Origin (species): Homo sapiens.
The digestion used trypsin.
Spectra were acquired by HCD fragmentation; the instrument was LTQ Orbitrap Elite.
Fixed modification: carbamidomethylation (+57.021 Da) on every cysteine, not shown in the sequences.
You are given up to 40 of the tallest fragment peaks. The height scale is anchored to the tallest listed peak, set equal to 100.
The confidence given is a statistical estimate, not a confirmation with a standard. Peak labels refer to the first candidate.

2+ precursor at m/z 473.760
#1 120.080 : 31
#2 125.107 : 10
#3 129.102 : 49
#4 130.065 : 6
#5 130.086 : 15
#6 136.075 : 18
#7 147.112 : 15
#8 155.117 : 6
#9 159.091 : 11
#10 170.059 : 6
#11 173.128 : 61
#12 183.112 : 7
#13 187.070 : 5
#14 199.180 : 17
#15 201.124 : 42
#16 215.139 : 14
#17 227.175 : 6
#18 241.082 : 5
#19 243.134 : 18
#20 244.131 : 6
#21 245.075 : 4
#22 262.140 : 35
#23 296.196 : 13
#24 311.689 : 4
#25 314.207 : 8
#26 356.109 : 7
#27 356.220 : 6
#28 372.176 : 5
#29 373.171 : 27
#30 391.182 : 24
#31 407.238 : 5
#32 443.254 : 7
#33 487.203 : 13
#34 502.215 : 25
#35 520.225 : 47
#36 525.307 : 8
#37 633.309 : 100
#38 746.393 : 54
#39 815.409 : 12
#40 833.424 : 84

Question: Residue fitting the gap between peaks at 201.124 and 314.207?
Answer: Observed 113.083, residue mass 113.084, matched to leucine or isoleucine (L/I).

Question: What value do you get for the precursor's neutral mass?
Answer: 945.505 Da, obtained as 2 × (m/z − 1.00728).

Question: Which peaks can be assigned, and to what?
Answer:
y1: 147.112
y2: 262.140
y3: 391.182
y4: 520.225
y5: 633.309
y6: 746.393
y7: 833.424
b2: 201.124
b3: 314.207
y1-H2O: 129.102
y1-NH3: 130.086
y2-H2O: 244.131
y3-H2O: 373.171
y4-H2O: 502.215
y7-H2O: 815.409
b2-H2O: 183.112
b3-H2O: 296.196
a2: 173.128
internal IL-CO: 199.180
internal LE-CO: 215.139
internal IL: 227.175
internal LE: 243.134
internal ED: 245.075
internal ILE: 356.220
internal LEE: 372.176
internal SILE: 443.254
internal LEED: 487.203

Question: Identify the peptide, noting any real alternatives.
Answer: LSILEEDK
Reliability: 0.99

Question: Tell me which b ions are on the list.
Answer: b2 and b3.

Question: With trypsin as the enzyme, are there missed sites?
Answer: None were missed.